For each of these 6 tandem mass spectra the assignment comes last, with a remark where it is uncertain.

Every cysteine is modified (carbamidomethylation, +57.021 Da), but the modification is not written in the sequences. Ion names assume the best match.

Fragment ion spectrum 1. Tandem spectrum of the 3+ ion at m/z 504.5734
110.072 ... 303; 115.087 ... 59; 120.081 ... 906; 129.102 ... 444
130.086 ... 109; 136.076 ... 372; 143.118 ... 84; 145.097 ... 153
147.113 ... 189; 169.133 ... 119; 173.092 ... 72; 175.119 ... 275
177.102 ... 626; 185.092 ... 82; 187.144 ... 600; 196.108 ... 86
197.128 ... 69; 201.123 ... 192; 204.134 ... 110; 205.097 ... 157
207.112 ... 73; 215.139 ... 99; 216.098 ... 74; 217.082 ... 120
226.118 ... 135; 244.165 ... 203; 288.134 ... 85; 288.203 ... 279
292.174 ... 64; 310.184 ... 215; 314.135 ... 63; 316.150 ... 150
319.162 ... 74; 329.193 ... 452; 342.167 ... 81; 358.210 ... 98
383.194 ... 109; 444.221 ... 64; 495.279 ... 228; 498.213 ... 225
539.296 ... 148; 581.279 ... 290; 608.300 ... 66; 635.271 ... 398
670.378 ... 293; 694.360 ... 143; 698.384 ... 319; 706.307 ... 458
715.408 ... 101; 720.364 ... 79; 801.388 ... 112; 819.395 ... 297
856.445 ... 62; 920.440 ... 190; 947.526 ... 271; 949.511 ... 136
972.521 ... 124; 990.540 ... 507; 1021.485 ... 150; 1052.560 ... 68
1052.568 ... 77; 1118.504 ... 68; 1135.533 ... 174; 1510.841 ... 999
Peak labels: 175.119 = y1 +R, 498.213 = y3 +YC, 635.271 = y4 +H, 706.307 = y5 +A, 819.395 = y6 +L, 920.440 = y7 +T, 1021.485 = y8 +T, 1135.533 = y9 +N, 205.097 = b2 +GF, 1118.504 = y9-NH3, 288.134 = b3-H2O, 177.102 = a2, 110.072 = imm. H, 120.081 = imm. F, 136.076 = imm. Y
Possible peptides:
- GFTANTTLAHYCR (confidence 0.99)
Mods: only the fixed ones | Bond coverage: 9 of 12 | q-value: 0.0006 | Observed mass: 1510.698 Da

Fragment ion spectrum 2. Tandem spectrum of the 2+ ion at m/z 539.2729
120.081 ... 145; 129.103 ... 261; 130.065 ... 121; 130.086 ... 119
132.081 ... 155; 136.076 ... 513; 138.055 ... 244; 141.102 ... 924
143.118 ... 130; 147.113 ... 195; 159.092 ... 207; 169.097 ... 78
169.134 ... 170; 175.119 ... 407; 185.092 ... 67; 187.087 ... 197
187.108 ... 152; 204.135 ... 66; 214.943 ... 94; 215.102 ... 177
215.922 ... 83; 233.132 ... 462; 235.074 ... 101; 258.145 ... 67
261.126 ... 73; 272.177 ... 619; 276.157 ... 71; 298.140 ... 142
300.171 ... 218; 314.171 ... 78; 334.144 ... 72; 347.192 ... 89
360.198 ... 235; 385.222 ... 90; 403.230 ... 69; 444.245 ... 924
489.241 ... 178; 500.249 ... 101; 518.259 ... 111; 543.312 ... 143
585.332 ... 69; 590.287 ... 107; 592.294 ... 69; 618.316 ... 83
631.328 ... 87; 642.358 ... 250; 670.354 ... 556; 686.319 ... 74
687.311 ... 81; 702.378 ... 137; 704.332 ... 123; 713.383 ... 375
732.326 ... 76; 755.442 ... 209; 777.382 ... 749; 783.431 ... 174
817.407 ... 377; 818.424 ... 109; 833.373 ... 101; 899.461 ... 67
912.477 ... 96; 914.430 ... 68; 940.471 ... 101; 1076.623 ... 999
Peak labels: 147.113 = y1 +K, 276.157 = y2 +E, 347.192 = y3 +A, 444.245 = y4 +P, 543.312 = y5 +V, 777.382 = y7 +SM(ox), 300.171 = b2 +LW, 129.103 = y1-H2O, 130.086 = y1-NH3, 258.145 = y2-H2O, 713.383 = y7-CH4SO, 899.461 = y8-CH4SO, 272.177 = a2, 298.140 = int PAE, 334.144 = int SM(ox)V, 159.092 = imm. W
Possible peptides:
- LWSM(ox)VPAEK at M+1 (confidence 0.90)
Mods: oxidation on M4 | Bond coverage: 6 of 8 | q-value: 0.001 | Protein match: Large ribosomal subunit protein uL15/eL18 domain-containing protein (LOC100830392, I1GSF2) | Observed mass: 1076.531 Da (M+1 peak)

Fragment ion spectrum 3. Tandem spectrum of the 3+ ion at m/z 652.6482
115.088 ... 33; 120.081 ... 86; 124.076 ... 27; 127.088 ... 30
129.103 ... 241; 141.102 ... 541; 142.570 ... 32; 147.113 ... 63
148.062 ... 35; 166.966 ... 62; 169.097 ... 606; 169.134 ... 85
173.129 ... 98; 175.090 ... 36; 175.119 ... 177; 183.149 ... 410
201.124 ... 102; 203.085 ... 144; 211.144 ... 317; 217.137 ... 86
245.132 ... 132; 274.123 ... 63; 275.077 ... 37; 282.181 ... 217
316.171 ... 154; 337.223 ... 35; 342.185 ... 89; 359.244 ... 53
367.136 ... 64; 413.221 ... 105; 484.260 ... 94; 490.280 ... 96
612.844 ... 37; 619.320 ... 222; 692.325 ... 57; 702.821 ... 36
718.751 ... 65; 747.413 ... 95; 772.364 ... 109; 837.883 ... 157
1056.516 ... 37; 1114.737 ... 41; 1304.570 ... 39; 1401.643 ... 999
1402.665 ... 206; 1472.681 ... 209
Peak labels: 175.119 = y1 +R, 359.244 = y3 +AL, 490.280 = y4 +M, 619.320 = y5 +E, 747.413 = y6 +K, 1401.643 = y11, 1472.681 = y12 +A, 772.364 = y13^2+ +A, 837.883 = y14^2+ +M, 169.097 = b2 +AP, 282.181 = b3 +L, 413.221 = b4 +M, 484.260 = b5 +A, 692.325 = y11-H2O^2+, 141.102 = a2, 175.090 = int MA-CO, 183.149 = int PL-CO, 203.085 = int MA, 211.144 = int PL, 217.137 = int LM-CO, 245.132 = int LM, 274.123 = int MAA, 316.171 = int LMA, 342.185 = int PLM
Possible peptides:
- APLMAAPD(-h2o)W(ox)EEKEMALR (confidence 0.70)
- APLMAAP(ox)D(-h2o)WEEKEMALR (confidence 0.20)
Protein match: Uncharacterized protein (LOC100827723, I1IQE0) | Observed mass: 1954.923 Da

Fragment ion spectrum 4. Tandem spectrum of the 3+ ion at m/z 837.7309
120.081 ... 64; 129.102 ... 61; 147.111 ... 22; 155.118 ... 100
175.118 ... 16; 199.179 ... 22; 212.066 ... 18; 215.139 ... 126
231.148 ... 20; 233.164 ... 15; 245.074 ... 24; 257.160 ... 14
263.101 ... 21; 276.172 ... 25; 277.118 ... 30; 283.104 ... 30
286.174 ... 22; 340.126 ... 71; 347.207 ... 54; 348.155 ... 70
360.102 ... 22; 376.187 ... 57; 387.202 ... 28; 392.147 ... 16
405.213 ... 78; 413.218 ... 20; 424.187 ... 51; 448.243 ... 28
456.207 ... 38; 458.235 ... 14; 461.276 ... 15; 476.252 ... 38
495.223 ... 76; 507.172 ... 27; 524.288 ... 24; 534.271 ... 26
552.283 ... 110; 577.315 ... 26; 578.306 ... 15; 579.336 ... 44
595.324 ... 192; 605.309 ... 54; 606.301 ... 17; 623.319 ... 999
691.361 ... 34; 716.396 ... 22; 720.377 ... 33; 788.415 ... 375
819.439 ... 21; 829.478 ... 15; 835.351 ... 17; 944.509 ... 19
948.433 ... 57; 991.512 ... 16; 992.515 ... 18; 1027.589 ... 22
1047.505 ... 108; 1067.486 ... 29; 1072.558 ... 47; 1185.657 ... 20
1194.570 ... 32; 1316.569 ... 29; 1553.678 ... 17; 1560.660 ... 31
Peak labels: 147.111 = y1 +K, 448.243 = y4 +DVS, 691.361 = y7 +SGV, 788.415 = y8 +P, 212.066 = b2 +N(-nh3)N, 283.104 = b3 +A, 340.126 = b4 +G, 835.351 = b8, 948.433 = b9 +I, 1047.505 = b10 +V, 1194.570 = b11 +F, 1553.678 = b14 +DED, 129.102 = y1-H2O, 360.102 = int DED, 392.147 = int FDE, 456.207 = int PSGVD, 507.172 = int FDED, 120.081 = imm. F
Possible peptides:
- N(-nh3)NAGFPHNIVFDEDAVPSGVDVSK (confidence 0.35)
- NN(-nh3)AGFPHNIVFDEDAVPSGVDVSK (confidence 0.35)
- NNAGFPHN(-nh3)IVFDEDAVPSGVDVSK (confidence 0.05)
Observed mass: 2510.171 Da

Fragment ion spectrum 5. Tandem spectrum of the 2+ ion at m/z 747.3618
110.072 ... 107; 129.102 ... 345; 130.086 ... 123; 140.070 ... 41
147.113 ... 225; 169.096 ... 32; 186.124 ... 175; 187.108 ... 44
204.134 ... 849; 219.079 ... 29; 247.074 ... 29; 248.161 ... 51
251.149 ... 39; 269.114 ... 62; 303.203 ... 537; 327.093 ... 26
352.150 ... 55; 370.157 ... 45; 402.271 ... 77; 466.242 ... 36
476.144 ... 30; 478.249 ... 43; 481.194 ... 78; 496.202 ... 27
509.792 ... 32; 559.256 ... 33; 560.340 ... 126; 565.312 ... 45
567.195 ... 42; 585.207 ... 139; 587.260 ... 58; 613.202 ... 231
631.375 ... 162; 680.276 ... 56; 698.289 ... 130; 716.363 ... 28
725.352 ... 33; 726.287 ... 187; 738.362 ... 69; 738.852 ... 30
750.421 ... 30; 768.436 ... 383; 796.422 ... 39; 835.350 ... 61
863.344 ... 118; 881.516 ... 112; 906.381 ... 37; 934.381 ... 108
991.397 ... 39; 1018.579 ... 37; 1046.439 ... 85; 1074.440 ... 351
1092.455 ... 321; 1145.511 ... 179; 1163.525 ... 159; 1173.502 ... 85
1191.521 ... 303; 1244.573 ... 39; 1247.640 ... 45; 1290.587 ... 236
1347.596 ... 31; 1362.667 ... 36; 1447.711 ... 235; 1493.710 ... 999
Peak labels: 147.113 = y1 +K, 204.134 = y2 +G, 303.203 = y3 +V, 402.271 = y4 +V, 560.340 = y6 +GT, 631.375 = y7 +A, 768.436 = y8 +H, 881.516 = y9 +I, 1018.579 = y10 +H, 509.792 = y10^2+, 1247.640 = y13 +GGD, 1362.667 = y14 +S(fo), 247.074 = b2 +MS(fo), 476.144 = b5 +GGD, 613.202 = b6 +H, 726.287 = b7 +I, 863.344 = b8 +H, 934.381 = b9 +A, 991.397 = b10 +G, 496.202 = b10^2+, 1092.455 = b11 +T, 1191.521 = b12 +V, 1290.587 = b13 +V, 1347.596 = b14 +G, 129.102 = y1-H2O, 130.086 = y1-NH3, 186.124 = y2-H2O, 187.108 = y2-NH3, 750.421 = y8-H2O, 1074.440 = b11-H2O, 1173.502 = b12-H2O, 587.260 = b12-H2O^2+, 219.079 = a2, 585.207 = a6, 698.289 = a7, 835.350 = a8, 906.381 = a9, 1163.525 = a12, 738.362 = parent-H2O^2+, 738.852 = parent-NH3^2+, 1493.710 = parent, 251.149 = int HI, 110.072 = imm. H
Possible peptides:
- MS(fo)GGDHIHAGTVVGK (confidence 0.65)
- (fo)-MSGGDHIHAGTVVGK (confidence 0.25)
Observed mass: 1492.709 Da

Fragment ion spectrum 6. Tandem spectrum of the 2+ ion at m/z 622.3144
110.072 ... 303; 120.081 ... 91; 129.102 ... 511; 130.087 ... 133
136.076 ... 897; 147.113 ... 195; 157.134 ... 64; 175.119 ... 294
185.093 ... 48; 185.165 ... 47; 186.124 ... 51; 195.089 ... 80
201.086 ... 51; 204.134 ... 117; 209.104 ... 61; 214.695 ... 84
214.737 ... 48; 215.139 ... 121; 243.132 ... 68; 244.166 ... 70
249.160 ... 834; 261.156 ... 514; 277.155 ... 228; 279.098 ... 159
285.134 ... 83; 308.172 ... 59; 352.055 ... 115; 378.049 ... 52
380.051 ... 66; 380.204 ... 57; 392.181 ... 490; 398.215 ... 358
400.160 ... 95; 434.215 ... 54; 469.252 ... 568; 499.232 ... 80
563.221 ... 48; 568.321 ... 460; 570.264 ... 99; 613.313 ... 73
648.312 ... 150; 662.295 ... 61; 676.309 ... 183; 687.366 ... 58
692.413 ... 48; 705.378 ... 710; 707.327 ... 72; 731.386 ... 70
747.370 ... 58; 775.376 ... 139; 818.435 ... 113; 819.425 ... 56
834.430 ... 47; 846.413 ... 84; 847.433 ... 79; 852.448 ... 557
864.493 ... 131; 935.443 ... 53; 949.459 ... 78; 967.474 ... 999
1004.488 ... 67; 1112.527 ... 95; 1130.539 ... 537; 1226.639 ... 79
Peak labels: 147.113 = y1 +K, 204.134 = y2 +G, 261.156 = y3 +G, 398.215 = y4 +H, 469.252 = y5 +A, 568.321 = y6 +V, 705.378 = y7 +H, 852.448 = y8 +F, 967.474 = y9 +D, 1130.539 = y10 +Y, 277.155 = b2 +LY, 392.181 = b3 +D, 676.309 = b5 +FH, 775.376 = b6 +V, 846.413 = b7 +A, 129.102 = y1-H2O, 130.087 = y1-NH3, 186.124 = y2-H2O, 380.204 = y4-H2O, 949.459 = y9-H2O, 1112.527 = y10-H2O, 249.160 = a2, 648.312 = a5, 613.313 = parent-H2O^2+, 195.089 = int HG, 209.104 = int AH, 279.098 = int YD, 285.134 = int FH, 308.172 = int HVA, 400.160 = int DFH, 499.232 = int DFHV, 563.221 = int YDFH, 110.072 = imm. H, 120.081 = imm. F, 136.076 = imm. Y
Possible peptides:
- LYDFHVAHGGK (confidence 0.99)
Mods: none | Bond coverage: 10 of 10 | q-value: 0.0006 | Protein match: Aminomethyltransferase (LOC100824957, I1J202) | Observed mass: 1242.614 Da

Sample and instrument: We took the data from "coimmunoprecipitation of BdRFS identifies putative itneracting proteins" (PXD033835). The sample comes from Brachypodium distachyon. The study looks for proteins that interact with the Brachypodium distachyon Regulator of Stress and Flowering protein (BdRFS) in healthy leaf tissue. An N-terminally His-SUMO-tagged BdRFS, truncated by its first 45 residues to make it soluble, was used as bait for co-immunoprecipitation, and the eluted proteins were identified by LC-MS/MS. Co-IP eluates run briefly on 12.5% SDS-PAGE, excised as single band, reduced, alkylated, in-gel trypsin digested; nanoLC on C18 PepMap 25 cm, 30 min gradient; Q Exactive HF-X top-15 DDA with HCD. The digest was prepared with trypsin. The software merged each recognised isotope cluster into one peak at charge 1.